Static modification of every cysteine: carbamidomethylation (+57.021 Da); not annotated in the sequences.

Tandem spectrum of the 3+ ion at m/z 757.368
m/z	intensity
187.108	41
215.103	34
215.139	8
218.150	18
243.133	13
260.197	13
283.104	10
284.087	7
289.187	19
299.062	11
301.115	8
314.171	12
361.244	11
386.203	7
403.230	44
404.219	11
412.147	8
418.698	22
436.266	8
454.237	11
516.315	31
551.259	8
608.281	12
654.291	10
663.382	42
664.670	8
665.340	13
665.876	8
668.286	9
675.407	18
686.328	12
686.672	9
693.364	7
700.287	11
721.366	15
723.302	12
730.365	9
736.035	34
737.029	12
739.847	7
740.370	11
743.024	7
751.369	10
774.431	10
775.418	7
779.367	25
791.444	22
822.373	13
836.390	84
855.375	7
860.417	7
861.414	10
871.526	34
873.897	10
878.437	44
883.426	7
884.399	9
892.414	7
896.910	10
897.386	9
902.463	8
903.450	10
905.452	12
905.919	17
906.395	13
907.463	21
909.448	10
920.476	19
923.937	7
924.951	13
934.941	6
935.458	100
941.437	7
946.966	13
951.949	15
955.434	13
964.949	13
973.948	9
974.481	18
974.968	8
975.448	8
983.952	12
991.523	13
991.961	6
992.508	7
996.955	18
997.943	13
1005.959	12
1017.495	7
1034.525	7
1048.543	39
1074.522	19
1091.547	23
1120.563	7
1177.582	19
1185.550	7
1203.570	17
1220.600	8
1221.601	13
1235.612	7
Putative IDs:
1) DVVM(+15.99)TQTPASVSEPVGGTVTIK with a calcium ion in place of two protons (+37.947 Da); the site is not settled - 40%
2) anything else - 60%
Ion assignments:
187.108,a2
215.103,b2
260.197,y2
314.171,b3
361.244,y3
436.266,y9^2+
675.407,y7
736.035,parent-64^3+
740.370,y15^2+
751.369,parent-18^3+
871.526,y9
905.452,y18^2+
941.437,b9-18

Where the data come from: The sample under study is from Homo sapiens. Experimental condition: strain: THP-1; material: nuclear lysate; treatment: IgG control immunoprecipitation. Digestion was done with trypsin. Instrument: Q Exactive; fragmentation: HCD.